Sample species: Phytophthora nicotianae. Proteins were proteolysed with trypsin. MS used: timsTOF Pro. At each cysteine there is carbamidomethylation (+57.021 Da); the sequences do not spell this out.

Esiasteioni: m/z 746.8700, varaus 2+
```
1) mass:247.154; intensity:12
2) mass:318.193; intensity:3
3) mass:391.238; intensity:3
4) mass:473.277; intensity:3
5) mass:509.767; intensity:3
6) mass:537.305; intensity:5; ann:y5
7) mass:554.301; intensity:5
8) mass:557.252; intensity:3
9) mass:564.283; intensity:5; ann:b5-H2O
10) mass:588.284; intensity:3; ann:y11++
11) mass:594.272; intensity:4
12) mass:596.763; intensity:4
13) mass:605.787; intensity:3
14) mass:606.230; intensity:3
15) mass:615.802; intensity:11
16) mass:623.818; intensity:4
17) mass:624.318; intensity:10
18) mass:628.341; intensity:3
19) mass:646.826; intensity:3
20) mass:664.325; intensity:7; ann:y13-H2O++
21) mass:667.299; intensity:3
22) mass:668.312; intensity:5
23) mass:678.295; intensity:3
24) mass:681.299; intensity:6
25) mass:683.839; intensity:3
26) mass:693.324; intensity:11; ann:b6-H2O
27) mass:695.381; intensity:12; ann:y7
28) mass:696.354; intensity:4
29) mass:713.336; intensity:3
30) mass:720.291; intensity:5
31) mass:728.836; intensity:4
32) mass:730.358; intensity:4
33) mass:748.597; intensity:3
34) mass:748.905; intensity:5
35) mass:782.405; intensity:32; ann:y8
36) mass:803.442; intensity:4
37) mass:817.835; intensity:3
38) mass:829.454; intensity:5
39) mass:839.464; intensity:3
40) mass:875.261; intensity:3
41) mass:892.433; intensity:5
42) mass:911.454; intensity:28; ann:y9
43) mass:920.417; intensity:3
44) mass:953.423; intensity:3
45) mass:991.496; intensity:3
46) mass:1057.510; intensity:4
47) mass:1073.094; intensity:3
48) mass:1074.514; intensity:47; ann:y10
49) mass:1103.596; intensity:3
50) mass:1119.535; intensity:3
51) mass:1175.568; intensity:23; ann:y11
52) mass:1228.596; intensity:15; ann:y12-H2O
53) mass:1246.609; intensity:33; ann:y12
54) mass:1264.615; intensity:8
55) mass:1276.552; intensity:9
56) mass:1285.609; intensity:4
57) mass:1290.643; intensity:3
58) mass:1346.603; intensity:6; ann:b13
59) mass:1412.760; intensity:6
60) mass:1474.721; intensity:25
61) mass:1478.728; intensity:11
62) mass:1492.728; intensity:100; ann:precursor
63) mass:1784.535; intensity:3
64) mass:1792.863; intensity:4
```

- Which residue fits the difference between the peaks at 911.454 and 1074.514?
  gap=163.060; residue=tyrosine (Y); residue mass=163.063

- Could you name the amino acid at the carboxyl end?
  The residue is lysine (K).

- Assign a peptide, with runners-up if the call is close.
  FVATYESASTAAFK [99%]

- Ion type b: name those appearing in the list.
  b13.

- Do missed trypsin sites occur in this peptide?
  Zero.